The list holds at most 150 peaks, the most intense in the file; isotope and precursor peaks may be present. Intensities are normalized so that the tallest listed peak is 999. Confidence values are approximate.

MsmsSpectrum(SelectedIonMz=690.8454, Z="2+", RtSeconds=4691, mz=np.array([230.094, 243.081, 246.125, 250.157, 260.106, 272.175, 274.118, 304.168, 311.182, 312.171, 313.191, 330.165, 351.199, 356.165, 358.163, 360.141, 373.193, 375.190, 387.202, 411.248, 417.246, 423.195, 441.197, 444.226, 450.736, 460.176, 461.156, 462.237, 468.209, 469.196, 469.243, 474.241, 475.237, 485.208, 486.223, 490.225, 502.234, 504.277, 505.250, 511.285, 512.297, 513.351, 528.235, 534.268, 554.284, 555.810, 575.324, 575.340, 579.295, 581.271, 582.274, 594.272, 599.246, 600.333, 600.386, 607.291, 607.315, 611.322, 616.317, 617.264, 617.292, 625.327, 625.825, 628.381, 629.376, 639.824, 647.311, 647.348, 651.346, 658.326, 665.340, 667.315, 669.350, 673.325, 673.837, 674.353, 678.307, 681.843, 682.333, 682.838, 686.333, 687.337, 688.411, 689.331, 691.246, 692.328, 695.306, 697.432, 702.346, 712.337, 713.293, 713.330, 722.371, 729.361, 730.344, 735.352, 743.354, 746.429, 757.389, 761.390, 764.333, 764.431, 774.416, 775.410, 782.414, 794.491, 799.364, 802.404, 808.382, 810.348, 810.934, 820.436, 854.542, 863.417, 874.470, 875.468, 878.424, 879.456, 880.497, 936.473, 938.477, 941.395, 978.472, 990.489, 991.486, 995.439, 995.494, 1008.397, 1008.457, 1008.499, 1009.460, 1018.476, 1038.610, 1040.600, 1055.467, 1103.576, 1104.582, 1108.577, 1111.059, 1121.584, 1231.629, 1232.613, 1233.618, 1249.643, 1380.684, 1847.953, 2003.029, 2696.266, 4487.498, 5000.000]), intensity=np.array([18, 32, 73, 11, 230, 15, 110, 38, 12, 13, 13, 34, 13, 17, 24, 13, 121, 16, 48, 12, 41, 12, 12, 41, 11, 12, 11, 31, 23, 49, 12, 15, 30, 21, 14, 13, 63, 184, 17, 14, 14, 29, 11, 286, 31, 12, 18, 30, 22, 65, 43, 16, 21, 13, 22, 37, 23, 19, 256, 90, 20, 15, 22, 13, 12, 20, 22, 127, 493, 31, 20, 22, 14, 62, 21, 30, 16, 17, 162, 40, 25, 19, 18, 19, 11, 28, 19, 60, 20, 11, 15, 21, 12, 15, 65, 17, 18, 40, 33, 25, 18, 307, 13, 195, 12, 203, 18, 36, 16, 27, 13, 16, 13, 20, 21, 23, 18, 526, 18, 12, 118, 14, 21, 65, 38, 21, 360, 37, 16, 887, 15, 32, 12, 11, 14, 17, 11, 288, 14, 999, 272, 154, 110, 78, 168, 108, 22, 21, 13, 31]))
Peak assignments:
mz,ion
504.277,y4
651.346,y5 +F
764.431,y6 +I
879.456,y7 +D
1008.499,y8 +E
1121.584,y9 +I
1249.643,y10 +Q
625.327,y10++
260.106,b2 +MQ
373.193,b3 +I
502.234,b4 +E
617.264,b5 +D
730.344,b6 +I
990.489,y8-H2O
1103.576,y9-H2O
1231.629,y10-H2O
1232.613,y10-NH3
616.317,y10-H2O++
243.081,b2-NH3
356.165,b3-NH3
485.208,b4-NH3
599.246,b5-H2O
712.337,b6-H2O
474.241,a4
702.346,a6
681.843,parent-H2O++
682.333,parent-NH3++
1380.684,parent
330.165,int. TVE
358.163,int. IED
486.223,int. QIED
625.825,y10++ isotope
682.838,parent-NH3++ isotope
991.486,y8-H2O isotope
1104.582,y9-H2O isotope
1233.618,y10-NH3 isotope
Candidates, best first:
1) MQIEDIFTVER: very high
Formula: C60H97N15O20S
Precursor error: +0.5 ppm
Intensity explained: 58%
Cleavages seen: 7 of 10
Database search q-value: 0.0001
Residues whose order the peaks leave open: T8-R11

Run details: This sample is of Adineta vaga origin. enzyme=trypsin. Which instrument? timsTOF Pro.